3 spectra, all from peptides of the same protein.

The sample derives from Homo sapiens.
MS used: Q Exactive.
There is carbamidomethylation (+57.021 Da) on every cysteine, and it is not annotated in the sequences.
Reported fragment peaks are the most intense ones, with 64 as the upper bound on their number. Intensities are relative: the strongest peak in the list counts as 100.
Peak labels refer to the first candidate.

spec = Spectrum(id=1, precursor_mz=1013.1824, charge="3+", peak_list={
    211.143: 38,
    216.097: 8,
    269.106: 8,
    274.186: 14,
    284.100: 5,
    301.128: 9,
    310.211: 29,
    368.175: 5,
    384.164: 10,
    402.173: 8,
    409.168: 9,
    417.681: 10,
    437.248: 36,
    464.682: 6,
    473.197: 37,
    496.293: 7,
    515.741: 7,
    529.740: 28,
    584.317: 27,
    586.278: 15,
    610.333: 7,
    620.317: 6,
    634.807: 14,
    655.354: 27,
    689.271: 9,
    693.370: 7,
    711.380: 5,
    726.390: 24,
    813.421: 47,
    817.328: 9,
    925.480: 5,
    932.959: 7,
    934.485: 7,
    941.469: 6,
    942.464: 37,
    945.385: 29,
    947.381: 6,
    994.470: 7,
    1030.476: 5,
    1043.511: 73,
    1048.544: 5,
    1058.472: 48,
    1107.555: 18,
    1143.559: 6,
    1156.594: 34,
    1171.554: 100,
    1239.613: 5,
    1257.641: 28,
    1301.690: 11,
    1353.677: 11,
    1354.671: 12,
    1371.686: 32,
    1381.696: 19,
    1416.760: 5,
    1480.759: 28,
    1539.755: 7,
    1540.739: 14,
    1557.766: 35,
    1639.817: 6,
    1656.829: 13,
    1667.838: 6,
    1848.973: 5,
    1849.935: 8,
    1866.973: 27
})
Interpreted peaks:
internal LP 211.143
internal NT 216.097
b2 269.106
y2 274.186
internal WN 301.128
internal PIV 310.211
b3 368.175
internal WNT-H2O 384.164
internal WNT 402.173
b7 2+ 409.168
y3 437.248
b8-NH3 2+ 464.682
b8 2+ 473.197
internal PIVW 496.293
b9 2+ 529.740
y4 584.317
b10 2+ 586.278
internal PIVWN 610.333
y11-H2O 2+ 620.317
b11 2+ 634.807
y5 655.354
b6 689.271
internal PIVWNT 711.380
y6 726.390
y7 813.421
b7 817.328
y16-NH3 2+ 925.480
b16-NH3 2+ 932.959
b16 2+ 941.469
y8 942.464
b8 945.385
b9-CH4SO 994.470
a9 1030.476
y9 1043.511
b9 1058.472
b10-CH4SO 1107.555
a10 1143.559
y10 1156.594
b10 1171.554
y11 1257.641
y12-H2O 1353.677
y12-H2O isotope 1354.671
y12 1371.686
b12 1381.696
b13-CH4SO 1416.760
b13 1480.759
y13-H2O 1539.755
y13-NH3 1540.739
y13 1557.766
y14-NH3 1639.817
y14 1656.829
y16-NH3 1849.935
y16 1866.973
Best match: HMVSSM(+15.99)QQILPIVWNTLTESAAFYVR
Probability correct: 95%
Runners-up: HM(+15.99)VSSMQQILPIVWNTLTESAAFYVR, 5%
Positional isomers that this scan does not fully resolve.

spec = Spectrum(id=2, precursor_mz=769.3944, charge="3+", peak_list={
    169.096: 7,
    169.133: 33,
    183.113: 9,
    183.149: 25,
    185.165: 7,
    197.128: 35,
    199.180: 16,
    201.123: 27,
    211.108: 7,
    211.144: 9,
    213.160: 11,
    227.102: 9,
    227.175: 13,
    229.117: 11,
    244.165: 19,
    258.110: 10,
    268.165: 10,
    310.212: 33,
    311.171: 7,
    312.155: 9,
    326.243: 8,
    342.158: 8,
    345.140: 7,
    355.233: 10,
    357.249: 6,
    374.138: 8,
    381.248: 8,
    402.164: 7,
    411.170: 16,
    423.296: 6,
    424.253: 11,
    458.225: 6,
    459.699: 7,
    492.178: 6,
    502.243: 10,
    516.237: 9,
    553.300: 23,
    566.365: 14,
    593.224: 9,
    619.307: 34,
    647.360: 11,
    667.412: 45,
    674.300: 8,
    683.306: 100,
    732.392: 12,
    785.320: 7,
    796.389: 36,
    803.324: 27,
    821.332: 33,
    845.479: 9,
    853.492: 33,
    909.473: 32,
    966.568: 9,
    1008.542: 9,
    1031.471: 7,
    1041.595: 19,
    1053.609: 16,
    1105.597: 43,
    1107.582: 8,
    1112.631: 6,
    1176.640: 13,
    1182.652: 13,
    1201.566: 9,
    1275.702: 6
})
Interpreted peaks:
a2 201.123
b2-H2O 211.108
b2 229.117
internal VAP 268.165
internal PLV 310.212
b3-H2O 312.155
internal VIL 326.243
y5 2+ 342.158
internal DTQ 345.140
internal PEM(+15.99) 374.138
internal PLVA 381.248
internal PVIL 423.296
internal DTQM(+15.99) 492.178
y9 2+ 553.300
y5-CH4SO 619.307
b6 674.300
y5 683.306
y6-CH4SO 732.392
y6 796.389
b7-H2O 803.324
b7 821.332
y7-CH4SO 845.479
y7 909.473
y8 1008.542
b9 1031.471
y9-CH4SO 1041.595
y9 1105.597
y10-CH4SO 1112.631
y10 1176.640
b11 1201.566
y11 1275.702
Best match: EVTDTQM(+15.99)PLVAPVILPEM(+15.99)YK
Probability correct: 99%
Runners-up: none

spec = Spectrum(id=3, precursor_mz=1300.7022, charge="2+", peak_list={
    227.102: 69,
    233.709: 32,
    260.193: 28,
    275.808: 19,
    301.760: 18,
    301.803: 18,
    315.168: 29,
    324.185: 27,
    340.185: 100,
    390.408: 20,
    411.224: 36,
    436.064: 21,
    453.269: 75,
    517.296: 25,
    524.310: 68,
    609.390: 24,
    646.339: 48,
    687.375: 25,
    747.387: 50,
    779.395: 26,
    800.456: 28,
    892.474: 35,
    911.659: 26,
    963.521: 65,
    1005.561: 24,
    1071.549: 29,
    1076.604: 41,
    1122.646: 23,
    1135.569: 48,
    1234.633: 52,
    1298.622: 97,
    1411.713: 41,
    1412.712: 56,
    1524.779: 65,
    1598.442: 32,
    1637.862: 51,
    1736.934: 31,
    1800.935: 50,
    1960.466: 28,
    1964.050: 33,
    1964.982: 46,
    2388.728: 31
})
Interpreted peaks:
internal PE 227.102
y2 260.193
internal LPE 340.185
b4 411.224
internal LPEL 453.269
y4 517.296
b5 524.310
y5 646.339
y6 747.387
internal PELIYY 779.395
b7 800.456
y14-NH3 2+ 892.474
b8 963.521
b9 1076.604
y9 1135.569
y10-CH4SO 1234.633
y10 1298.622
y11 1411.713
y11 isotope 1412.712
y12 1524.779
y13 1637.862
y14-CH4SO 1736.934
y14 1800.935
Best match: ALPELIYYIILYM(+15.99)QITEEQIK
Probability correct: 99%
Runners-up: none

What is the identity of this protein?
Importin-9 (IPO9, Q96P70).

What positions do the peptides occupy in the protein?
EVTDTQMPLVAPVILPEMYK (176-195), HMVSSMQQILPIVWNTLTESAAFYVR (282-307), ALPELIYYIILYMQITEEQIK (356-376).

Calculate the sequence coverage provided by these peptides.
They cover 6% of the protein, 67 of its 1041 residues.